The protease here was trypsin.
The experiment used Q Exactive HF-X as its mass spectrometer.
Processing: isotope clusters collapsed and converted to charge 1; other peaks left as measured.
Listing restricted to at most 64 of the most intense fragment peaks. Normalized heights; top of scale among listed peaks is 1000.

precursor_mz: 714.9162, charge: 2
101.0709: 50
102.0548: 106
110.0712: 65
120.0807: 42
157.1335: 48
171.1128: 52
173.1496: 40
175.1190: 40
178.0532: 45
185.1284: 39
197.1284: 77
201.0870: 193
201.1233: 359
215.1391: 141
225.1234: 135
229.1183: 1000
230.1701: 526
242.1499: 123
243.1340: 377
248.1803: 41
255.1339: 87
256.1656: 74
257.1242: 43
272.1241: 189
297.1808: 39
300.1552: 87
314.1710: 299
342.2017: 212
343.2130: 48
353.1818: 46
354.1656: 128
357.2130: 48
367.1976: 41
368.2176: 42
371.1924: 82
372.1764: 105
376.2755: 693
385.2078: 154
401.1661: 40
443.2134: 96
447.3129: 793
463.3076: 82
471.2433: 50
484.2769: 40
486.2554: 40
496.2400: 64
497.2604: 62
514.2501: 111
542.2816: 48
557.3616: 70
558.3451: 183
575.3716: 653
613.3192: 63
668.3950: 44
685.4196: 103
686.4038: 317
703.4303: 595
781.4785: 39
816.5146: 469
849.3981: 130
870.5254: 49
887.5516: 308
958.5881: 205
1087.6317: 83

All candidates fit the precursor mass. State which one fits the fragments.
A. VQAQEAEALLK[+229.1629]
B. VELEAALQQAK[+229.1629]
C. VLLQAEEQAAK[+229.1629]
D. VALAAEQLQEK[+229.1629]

B.

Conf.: almost certain
Ion assignments:
376.2755 → y(1)
447.3129 → y(2)
575.3716 → y(3)
703.4303 → y(4)
816.5146 → y(5)
887.5516 → y(6)
958.5881 → y(7)
1087.6317 → y(8)
229.1183 → b(2)
342.2017 → b(3)
471.2433 → b(4)
542.2816 → b(5)
613.3192 → b(6)
557.3616 → y(3)-H2O
558.3451 → y(3)-NH3
685.4196 → y(4)-H2O
686.4038 → y(4)-NH3
870.5254 → y(6)-NH3
201.1233 → a(2)
157.1335 → int. AL-CO
185.1284 → int. AL
201.0870 → int. EA
215.1391 → int. EL-CO
225.1234 → int. EL-H2O
242.1499 → int. LQ
243.1340 → int. EL
256.1656 → int. AAL
257.1242 → int. QQ
272.1241 → int. EAA
314.1710 → int. LEA
354.1656 → int. ELE-H2O
372.1764 → int. ELE
385.2078 → int. LEAA
443.2134 → int. ELEA
101.0709 → immonium Q
102.0548 → immonium E
230.1701 → intact tag